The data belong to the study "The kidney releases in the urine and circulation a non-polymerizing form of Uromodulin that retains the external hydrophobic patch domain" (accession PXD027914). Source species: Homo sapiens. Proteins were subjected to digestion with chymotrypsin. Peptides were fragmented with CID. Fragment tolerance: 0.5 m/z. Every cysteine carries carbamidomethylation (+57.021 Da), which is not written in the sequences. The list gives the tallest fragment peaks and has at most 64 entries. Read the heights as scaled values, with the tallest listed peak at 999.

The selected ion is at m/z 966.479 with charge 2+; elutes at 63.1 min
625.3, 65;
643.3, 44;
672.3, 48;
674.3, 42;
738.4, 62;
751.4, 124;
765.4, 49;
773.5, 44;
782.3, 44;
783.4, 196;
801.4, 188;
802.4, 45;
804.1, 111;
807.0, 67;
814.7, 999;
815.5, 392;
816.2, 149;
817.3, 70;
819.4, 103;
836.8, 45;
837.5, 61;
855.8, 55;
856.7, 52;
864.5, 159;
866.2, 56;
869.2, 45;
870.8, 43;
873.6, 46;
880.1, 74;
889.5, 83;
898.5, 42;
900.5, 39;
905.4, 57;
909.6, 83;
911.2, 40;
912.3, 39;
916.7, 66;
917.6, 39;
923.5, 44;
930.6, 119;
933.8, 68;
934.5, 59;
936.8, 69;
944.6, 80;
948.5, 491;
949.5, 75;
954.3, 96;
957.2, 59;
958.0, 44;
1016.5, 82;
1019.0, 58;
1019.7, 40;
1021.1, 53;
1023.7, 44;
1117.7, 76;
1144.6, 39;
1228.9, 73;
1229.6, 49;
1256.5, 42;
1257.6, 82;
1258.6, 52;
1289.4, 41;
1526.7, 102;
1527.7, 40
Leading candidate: NKYPALTKPENQDIDW
Match confidence: 0.90
PTMs: none; Theoretical neutral mass: 1930.9425 Da; Intensity explained: 11%; Bond coverage: 6 of 15; Measured neutral mass: 1930.943 Da; Order not fixed by the main ion series: K2-Y3, P4-T7, P9-N11, Q12-D15
Labelled peaks: 1016.5 [y8+]; 1144.6 [y9+]; 1526.7 [y13+]; 909.6 [y15++]; 916.7 [b8+]; 1256.5 [b11+]; 864.5 [b15++]; 898.5 [b8-H2O+]; 917.6 [b8+ iso1]; 1527.7 [y13+ iso1]